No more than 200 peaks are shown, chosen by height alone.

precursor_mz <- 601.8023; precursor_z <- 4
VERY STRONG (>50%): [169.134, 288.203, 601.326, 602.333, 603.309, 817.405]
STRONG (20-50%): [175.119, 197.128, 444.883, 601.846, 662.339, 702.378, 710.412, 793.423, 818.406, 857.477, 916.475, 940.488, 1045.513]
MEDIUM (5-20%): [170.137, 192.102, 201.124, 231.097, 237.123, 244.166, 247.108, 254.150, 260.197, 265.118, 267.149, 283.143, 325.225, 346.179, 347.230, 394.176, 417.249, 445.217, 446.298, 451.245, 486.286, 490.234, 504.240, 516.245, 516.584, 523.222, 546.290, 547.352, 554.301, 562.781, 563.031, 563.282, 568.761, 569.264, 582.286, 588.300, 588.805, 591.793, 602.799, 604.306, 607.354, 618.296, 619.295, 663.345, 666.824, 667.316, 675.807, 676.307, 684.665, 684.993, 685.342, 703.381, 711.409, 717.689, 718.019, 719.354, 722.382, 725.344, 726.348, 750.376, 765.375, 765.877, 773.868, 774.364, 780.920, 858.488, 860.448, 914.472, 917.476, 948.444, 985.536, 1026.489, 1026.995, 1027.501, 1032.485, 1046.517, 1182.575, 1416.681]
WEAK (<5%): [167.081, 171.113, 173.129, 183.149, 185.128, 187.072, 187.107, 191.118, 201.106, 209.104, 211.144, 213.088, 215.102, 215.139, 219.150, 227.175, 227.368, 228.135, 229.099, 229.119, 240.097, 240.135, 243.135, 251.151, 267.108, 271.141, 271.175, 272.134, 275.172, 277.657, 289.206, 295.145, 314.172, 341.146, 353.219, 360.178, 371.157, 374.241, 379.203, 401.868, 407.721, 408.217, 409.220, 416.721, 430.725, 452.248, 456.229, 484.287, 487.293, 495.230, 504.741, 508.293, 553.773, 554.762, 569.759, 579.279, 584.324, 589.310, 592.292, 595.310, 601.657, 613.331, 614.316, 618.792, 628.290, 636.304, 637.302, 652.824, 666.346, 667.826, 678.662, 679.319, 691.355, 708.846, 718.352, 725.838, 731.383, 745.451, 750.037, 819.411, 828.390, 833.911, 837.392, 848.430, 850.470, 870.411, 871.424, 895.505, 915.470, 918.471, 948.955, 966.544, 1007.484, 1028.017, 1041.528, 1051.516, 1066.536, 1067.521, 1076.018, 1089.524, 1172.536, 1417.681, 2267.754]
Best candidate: GVPVGVNDHLSFHEVDVGEELR, probability 99%
Formula: C105H162N30O35; Error: -0.7 ppm; Bonds covered: 16 of 21; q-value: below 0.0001; Measured neutral mass: 2403.180 Da; Residues whose order the peaks leave open: G1-V2, G5-V6, N7-D8, S11-F12, V17-G18
Peak identities:
| m/z | ion |
|---|---|
| 817.41 | y(7) |
| 288.20 | y(2) |
| 702.38 | y(6) |
| 916.48 | y(8) |
| 175.12 | y(1) |
| 1045.51 | y(9) |
| 818.41 | y(7) 13C |
| 917.48 | y(8) 13C |
| 684.67 | y(18)^3 |
| 1027.00 | y(18)^2 13C |
| 254.15 | b(3) |
| 684.99 | y(18)^3 13C |
| 1026.49 | y(18)^2 |
| 417.25 | y(3) |
| 703.38 | y(6) 13C |
| 1027.50 | y(18)^2 13C2 |
| 765.88 | y(13)^2 13C |
| 718.02 | y(19)^3 13C |
| 717.69 | y(19)^3 |
| 1046.52 | y(9) 13C |
| 948.44 | y(16)^2 |
| 563.03 | y(20)^4 13C |
| 750.38 | y(20)^3 13C |
| 582.29 | int PVGVND |
| 591.79 | y(10)^2 |
| 1182.58 | y(10) |
| 546.29 | y(4) |
| 563.28 | y(20)^4 13C2 |
| 685.34 | y(6)-NH3 |
| 765.38 | y(13)^2 |
| 325.23 | a(4) |
| 1416.68 | y(12) |
| 562.78 | y(20)^4 |
| 1076.02 | y(19)^2 |
| 289.21 | y(2) 13C |
| 718.35 | y(19)^3 13C2 |
| 592.29 | y(10)^2 13C |
| 918.47 | y(8) 13C2 |
| 750.04 | y(20)^3 |
| 353.22 | b(4) |
| 708.85 | y(12)^2 |
| 1417.68 | y(12) 13C |
| 271.18 | y(2)-NH3 |
| 1067.52 | y(19)-NH3^2 |
| 833.91 | y(14)^2 |
| 819.41 | y(7) 13C2 |
| 314.17 | int VDV |
| 271.14 | int GVN |

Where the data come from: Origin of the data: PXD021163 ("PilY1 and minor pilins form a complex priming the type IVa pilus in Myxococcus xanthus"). Sample from Myxococcus xanthus DK 1622. Conditions of this sample: strain: DK1622 derivative. Proteolytic enzyme: trypsin. What were the spectra measured on? Q Exactive.